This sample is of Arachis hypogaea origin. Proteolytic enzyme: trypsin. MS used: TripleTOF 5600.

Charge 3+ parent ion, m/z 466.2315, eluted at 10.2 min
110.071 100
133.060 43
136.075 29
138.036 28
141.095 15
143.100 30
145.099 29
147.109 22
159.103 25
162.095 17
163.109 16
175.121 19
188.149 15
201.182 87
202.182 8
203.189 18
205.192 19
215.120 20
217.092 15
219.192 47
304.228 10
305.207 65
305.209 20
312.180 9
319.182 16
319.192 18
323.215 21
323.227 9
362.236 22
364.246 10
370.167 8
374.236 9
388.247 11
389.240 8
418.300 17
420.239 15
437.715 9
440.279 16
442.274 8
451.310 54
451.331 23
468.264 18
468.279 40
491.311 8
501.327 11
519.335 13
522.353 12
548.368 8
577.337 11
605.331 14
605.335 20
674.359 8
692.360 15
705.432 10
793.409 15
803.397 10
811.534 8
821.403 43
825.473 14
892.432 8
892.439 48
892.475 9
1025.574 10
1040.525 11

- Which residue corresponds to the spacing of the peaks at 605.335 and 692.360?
  Delta = 87.025; match: serine (S) (residue mass 87.032).

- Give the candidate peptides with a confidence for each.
  [+304.2054]-YHSEAMQLN
Confidence: 99%

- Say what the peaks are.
  y_1	133.060
b_1	468.279
b_2	605.335
b_3	692.360
b_4	821.403
b_5	892.439
b_3-H2O	674.359
b_4-H2O	803.397
b_5-H2O^2	437.715
a_1	440.279
a_2	577.337
a_4	793.409
Imm-H	110.071
Imm-Y	136.075
whole tag	305.209

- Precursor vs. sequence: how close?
  Calc. m/z 466.2326, error -2.3 ppm.

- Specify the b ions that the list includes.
  b1, b2, b3, b4 and b5.